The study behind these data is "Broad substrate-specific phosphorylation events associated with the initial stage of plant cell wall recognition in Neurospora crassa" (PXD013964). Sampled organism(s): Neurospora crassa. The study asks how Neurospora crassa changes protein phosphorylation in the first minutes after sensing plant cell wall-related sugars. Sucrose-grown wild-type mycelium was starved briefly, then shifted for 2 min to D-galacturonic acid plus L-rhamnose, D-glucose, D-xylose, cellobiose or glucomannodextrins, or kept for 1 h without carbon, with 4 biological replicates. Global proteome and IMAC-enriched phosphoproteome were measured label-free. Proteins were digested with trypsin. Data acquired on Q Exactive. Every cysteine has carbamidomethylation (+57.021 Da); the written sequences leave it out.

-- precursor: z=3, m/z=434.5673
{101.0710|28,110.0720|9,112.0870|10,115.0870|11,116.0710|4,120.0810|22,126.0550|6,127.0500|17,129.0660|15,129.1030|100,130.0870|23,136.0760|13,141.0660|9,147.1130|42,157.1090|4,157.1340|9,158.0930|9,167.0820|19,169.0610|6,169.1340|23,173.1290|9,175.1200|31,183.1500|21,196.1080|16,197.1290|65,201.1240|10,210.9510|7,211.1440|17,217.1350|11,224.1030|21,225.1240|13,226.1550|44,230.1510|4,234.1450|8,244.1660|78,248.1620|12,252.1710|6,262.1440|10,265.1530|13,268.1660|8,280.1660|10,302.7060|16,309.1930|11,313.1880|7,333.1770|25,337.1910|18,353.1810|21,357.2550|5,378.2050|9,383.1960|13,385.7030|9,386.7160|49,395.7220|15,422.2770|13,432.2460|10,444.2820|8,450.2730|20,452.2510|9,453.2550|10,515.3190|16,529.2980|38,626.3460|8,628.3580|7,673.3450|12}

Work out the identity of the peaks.
127.0500 b2-H3PO4+ | 129.1030 y1-H2O+ | 130.0870 y1-NH3+ | 147.1130 y1+ | 224.1030 b3-H3PO4+ | 265.1530 y5++ | 268.1660 internal PVA | 333.1770 y3+ | 337.1910 b4-H3PO4+ | 383.1960 internal PVAD | 422.2770 internal PKPV | 432.2460 y4+ | 450.2730 b5-H3PO4+ | 529.2980 y5+

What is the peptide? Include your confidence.
1. GS[Phospho]PIIPKPVADK (99%)

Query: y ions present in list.
y1, y3, y4 and y5.

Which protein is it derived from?
2-isopropylmalate synthase (leu-4, Q7SFM2), residues 584 to 595.

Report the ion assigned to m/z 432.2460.
mz=432.2460; ion=y4+; description=the last 4 residues (VADK), charge 1+